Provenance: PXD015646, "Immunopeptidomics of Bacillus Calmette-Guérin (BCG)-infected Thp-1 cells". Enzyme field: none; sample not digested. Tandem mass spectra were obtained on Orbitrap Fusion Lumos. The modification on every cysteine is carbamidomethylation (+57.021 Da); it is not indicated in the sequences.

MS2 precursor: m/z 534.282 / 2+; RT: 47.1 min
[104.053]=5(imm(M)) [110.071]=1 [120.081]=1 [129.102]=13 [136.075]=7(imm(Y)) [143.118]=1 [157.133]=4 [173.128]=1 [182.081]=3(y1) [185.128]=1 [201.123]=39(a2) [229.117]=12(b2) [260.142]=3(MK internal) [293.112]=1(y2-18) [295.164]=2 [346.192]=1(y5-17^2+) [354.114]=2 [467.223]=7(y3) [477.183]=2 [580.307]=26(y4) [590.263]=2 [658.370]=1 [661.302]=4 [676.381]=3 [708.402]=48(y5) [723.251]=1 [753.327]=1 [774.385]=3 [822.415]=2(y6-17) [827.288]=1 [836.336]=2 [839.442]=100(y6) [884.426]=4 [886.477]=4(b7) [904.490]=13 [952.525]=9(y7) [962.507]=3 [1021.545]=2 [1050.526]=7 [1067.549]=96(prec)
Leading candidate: DIMKIREY, probability 99%
Modifications: none; Elemental formula: C47H78N12O14S; Calculated mass: 1066.5481 Da; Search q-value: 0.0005; Protein match: Spindle and kinetochore-associated protein 3 (SKA3, Q8IX90)